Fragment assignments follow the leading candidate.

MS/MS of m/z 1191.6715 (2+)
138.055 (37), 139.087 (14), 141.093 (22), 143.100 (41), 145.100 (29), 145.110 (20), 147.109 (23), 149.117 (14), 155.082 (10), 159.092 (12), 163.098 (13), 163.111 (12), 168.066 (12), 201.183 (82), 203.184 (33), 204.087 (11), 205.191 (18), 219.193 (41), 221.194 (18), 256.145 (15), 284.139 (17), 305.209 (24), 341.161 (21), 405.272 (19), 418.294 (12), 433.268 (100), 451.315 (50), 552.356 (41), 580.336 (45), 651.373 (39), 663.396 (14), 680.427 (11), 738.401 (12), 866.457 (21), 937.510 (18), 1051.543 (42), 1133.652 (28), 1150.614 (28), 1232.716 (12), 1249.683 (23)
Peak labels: int. GP = 155.082; W immonium = 159.092; int. PW-CO = 256.145; int. PW = 284.139; whole tag = 305.209; int. GPW = 341.161; a1 = 405.272; b1 = 433.268; y1 = 451.315; y2 = 552.356; b2 = 580.336; b3 = 651.373; y3-NH3 = 663.396; y3 = 680.427; b4 = 738.401; b5 = 866.457; b6 = 937.510; b7 = 1051.543; y7 = 1133.652; b8 = 1150.614; y8 = 1232.716; b9 = 1249.683
Best match: [iTRAQ8plex]-QFASQANVVGPWIQTK[iTRAQ8plex] - firm, 99%
Modifications: an iTRAQ 8-plex tag on the N-terminus and an iTRAQ 8-plex tag on K16; Formula: C95[13C]14H172N28[15N]2O29; Mass error: -1.4 ppm; Matched intensity: 57%; Backbone bonds with an ion: 12 of 15; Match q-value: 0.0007; From protein: Alpha-actinin-4 (ACTN4, O43707); Residues: 653-668; Species: Homo sapiens; Residues whose order the peaks leave open: G10-I13

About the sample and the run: Source species: Homo sapiens. Experimental condition: material: uterosacral ligament connective tissue. Proteins were digested with trypsin. Data acquired on Q Exactive.